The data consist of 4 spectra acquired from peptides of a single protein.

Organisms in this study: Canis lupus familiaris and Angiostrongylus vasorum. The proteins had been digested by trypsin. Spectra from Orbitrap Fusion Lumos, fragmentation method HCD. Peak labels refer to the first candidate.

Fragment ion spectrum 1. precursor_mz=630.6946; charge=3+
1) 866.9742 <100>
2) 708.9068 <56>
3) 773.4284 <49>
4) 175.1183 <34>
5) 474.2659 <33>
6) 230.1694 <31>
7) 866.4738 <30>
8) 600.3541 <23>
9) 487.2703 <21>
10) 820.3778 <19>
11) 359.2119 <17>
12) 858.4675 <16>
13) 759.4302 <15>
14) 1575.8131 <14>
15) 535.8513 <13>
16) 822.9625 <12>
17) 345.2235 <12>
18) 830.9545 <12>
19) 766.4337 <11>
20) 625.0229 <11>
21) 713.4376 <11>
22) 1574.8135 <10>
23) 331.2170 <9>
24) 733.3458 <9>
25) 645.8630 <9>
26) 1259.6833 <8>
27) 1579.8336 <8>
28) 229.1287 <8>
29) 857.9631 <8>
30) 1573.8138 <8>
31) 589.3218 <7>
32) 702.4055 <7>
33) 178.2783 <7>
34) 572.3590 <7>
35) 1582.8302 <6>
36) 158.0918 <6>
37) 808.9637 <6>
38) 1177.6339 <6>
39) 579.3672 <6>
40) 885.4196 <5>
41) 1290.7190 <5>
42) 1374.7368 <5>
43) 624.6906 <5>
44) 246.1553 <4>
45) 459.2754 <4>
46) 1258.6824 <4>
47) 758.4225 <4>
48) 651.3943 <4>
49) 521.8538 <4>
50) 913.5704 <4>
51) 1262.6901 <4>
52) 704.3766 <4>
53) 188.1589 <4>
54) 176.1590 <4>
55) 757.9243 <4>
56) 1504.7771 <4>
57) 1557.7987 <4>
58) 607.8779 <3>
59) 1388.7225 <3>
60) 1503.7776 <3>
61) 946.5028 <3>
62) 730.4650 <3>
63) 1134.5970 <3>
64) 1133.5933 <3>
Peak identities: y1 at 175.1183; y2 at 246.1553; y3 at 345.2235; y4 at 474.2659; y7 at 733.3458; y8 at 820.3778; y9 at 1177.6339; y9^2+ at 589.3218; y10 at 1290.7190; y10^2+ at 645.8630; y11^2+ at 702.4055; y12^2+ at 766.4337; b1 at 359.2119; b2 at 487.2703; b3 at 600.3541; b4 at 713.4376; b5^2+ at 535.8513; b6^2+ at 579.3672; b7^2+ at 607.8779; b8^2+ at 651.3943; b9^2+ at 708.9068; b10^2+ at 773.4284; b11^2+ at 822.9625; y1-NH3 at 158.0918; y2-NH3 at 229.1287; y12-NH3^2+ at 757.9243; a1 at 331.2170; a2 at 459.2754; a3 at 572.3590; precursor-H2O^3+ at 624.6906; precursor-NH3^3+ at 625.0229; intact tag at 230.1694; y12-NH3^2+ isotope at 758.4225
Match: [TMT6plex]-EQIIK[TMT6plex]SGSDEVAR (99%)

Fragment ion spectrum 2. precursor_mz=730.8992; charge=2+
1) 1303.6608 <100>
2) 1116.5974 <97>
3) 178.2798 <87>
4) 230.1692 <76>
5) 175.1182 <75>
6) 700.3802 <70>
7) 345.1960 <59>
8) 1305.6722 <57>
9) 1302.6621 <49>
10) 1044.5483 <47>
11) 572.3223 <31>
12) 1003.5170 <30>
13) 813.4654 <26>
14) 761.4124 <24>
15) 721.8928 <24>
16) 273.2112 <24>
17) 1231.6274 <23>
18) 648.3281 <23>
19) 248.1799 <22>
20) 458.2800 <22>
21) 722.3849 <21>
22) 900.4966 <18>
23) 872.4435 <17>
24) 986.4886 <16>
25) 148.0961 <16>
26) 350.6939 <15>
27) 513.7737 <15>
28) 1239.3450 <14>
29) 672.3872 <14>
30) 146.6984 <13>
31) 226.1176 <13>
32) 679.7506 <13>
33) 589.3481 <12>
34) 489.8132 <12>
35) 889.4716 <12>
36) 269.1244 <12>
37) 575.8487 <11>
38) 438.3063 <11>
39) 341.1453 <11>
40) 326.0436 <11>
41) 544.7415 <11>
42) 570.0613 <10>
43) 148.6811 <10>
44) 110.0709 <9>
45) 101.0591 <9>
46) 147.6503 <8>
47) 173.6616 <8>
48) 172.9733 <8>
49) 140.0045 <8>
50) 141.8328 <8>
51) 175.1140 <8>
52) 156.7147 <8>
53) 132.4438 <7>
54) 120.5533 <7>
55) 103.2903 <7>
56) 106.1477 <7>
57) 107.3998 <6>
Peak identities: y1 at 175.1182; y6 at 648.3281; y7 at 761.4124; y8 at 889.4716; y9 at 1003.5170; y10 at 1116.5974; b1 at 345.1960; b2 at 458.2800; b3 at 572.3223; b4 at 700.3802; b5 at 813.4654; b6 at 900.4966; b8 at 1044.5483; y8-NH3 at 872.4435; y9-NH3 at 986.4886; a4 at 672.3872; precursor-H2O^2+ at 721.8928; precursor-NH3^2+ at 722.3849; intact tag at 230.1692
Match: [TMT6plex]-DLNQLSSGIER (99%)

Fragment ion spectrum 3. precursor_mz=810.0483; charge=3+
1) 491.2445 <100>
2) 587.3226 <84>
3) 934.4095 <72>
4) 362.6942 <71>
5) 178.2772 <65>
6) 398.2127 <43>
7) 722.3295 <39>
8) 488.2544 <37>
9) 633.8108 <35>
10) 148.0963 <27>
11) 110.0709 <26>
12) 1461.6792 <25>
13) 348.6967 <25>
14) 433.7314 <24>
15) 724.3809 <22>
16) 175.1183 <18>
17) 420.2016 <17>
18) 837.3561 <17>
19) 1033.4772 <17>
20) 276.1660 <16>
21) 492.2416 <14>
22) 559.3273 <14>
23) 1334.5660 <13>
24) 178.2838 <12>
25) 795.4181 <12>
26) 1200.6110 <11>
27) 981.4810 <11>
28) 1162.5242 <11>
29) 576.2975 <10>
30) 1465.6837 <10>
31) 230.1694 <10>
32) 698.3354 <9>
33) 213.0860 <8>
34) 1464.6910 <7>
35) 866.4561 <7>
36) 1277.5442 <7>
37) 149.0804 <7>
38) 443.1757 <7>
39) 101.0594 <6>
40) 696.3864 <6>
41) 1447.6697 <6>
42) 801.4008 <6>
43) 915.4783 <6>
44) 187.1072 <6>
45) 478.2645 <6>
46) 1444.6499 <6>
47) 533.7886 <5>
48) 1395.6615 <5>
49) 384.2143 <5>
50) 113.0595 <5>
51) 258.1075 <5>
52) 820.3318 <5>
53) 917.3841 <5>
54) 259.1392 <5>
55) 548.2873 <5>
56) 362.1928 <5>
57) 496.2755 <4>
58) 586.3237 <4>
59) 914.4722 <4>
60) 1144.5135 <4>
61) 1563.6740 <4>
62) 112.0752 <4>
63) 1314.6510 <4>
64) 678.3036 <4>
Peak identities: y1 at 175.1183; y2 at 276.1660; y4 at 492.2416; y6 at 722.3295; y7 at 837.3561; y8 at 934.4095; y9 at 1033.4772; y10 at 1162.5242; y11 at 1277.5442; y12 at 1334.5660; b2 at 488.2544; b3 at 587.3226; b4 at 724.3809; b4^2+ at 362.6942; b5 at 795.4181; b5^2+ at 398.2127; b6 at 866.4561; b6^2+ at 433.7314; b7 at 981.4810; b7^2+ at 491.2445; b9^2+ at 576.2975; b10^2+ at 633.8108; b11 at 1395.6615; b11^2+ at 698.3354; y2-NH3 at 259.1392; y7-NH3 at 820.3318; y8-NH3 at 917.3841; y10-H2O at 1144.5135; a3 at 559.3273; a4 at 696.3864; internal PD at 213.0860; internal AAD at 258.1075; internal PDTE at 443.1757; H immonium at 110.0709; intact tag at 230.1694
Match: [TMT6plex]-EEVHAADLGDQ[Deamidated]VPDTESETR (99%)

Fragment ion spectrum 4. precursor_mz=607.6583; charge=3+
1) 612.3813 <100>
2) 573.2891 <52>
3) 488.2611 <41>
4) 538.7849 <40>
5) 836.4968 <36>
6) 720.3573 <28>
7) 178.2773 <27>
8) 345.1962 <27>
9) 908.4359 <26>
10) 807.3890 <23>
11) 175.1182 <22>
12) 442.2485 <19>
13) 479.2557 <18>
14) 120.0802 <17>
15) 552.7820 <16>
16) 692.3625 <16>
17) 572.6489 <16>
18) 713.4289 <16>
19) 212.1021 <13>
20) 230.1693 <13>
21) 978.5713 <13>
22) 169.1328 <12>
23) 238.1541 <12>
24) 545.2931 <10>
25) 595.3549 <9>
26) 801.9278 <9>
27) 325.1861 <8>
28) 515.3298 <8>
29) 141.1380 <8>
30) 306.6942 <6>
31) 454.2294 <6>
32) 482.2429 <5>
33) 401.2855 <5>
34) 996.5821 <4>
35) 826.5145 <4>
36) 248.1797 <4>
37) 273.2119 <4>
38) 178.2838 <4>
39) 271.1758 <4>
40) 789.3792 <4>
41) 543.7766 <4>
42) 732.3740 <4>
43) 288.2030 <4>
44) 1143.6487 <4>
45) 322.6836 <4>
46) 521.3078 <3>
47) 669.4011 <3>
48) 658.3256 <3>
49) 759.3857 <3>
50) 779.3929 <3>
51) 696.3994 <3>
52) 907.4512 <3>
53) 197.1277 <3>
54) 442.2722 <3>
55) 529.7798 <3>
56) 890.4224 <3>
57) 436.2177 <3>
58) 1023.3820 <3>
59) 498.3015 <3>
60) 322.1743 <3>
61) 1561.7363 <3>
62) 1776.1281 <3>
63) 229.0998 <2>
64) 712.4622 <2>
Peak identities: y1 at 175.1182; y2 at 288.2030; y3 at 401.2855; y4 at 515.3298; y5 at 612.3813; y5^2+ at 306.6942; y6 at 713.4289; y7 at 826.5145; y2-NH3 at 271.1758; y4-NH3 at 498.3015; y5-NH3 at 595.3549; y6-NH3 at 696.3994; y13-NH3^2+ at 759.3857; internal PNI at 325.1861; F immonium at 120.0802; intact tag at 230.1693
Match: [TMT6plex]-GDPMFSMITPNILR (98%)

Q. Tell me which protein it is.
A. Complement C3 (C3, A0A8C0NYP3, Canis lupus).